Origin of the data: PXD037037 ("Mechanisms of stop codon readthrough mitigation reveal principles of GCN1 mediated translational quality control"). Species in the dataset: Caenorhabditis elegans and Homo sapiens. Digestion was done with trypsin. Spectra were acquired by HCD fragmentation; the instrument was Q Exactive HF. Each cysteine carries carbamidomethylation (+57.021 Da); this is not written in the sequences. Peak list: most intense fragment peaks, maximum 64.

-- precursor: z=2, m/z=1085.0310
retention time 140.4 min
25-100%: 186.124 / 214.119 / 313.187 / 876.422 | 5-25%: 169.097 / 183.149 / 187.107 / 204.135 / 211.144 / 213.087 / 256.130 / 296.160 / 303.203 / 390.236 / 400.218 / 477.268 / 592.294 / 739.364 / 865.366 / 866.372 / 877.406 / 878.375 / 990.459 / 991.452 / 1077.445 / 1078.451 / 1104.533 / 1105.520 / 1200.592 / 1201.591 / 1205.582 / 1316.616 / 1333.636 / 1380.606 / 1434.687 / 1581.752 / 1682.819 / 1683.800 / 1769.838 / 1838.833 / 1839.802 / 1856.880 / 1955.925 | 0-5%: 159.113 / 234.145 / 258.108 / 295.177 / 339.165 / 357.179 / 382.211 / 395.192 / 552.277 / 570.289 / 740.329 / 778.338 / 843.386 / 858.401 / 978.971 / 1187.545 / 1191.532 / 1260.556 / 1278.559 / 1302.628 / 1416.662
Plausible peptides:
* NVVSSTFTQTLDHFDSSVGK (very strong, 99%)
Elemental formula: C94H145N25O34 | Matched intensity: 69% | Cleavages seen: 17 of 19 | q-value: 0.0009 | Cleavage: one end was not made by the enzyme | Residues the ladder does not order: N1-V2, G19-K20
Explained peaks:
204.14  y2+
303.20  y3+
390.24  y4+
477.27  y5+
592.29  y6+
739.36  y7+
876.42  y8+
991.45  y9+
1104.53  y10+
1205.58  y11+
1333.64  y12+
1434.69  y13+
1581.75  y14+
1682.82  y15+
1769.84  y16+
1856.88  y17+
1955.93  y18+
214.12  b2+
313.19  b3+
400.22  b4+
187.11  y2-NH3+
1316.62  y12-NH3+
295.18  b3-H2O+
296.16  b3-NH3+
382.21  b4-H2O+
570.29  b6-H2O+
186.12  a2+